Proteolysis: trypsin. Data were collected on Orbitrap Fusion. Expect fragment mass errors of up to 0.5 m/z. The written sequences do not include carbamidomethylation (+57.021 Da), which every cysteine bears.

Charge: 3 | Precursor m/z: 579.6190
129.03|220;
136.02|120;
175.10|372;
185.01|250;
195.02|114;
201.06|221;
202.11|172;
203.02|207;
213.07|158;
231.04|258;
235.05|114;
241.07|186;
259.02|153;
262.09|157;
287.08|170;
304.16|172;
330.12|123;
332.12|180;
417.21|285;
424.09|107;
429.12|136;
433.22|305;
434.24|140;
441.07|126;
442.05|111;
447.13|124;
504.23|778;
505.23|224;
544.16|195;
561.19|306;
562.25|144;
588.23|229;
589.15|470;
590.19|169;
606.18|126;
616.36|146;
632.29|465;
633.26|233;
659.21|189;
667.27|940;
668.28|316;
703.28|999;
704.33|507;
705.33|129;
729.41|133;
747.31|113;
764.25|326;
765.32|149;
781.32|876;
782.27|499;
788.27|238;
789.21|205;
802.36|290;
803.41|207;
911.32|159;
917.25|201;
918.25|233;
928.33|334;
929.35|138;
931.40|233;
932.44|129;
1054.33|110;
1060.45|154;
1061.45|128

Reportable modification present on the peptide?
The answer is no.

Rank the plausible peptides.
QESNFAEEVAAQTGKK
Reliability: 99%

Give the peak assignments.
332.12,y3
433.22,y4
561.19,y5
632.29,y6
703.28,y7
802.36,y8
931.40,y9
1060.45,y10
606.18,b5
129.03,y1-18
441.07,b4-18
659.21,b6-18
917.25,b8-18
544.16,y5-17 or b10-18^2
589.15,b11^2 or b5-17
562.25,y5 M+1
633.26,y6 M+1
704.33,y7 M+1
932.44,y9 M+1
1061.45,y10 M+1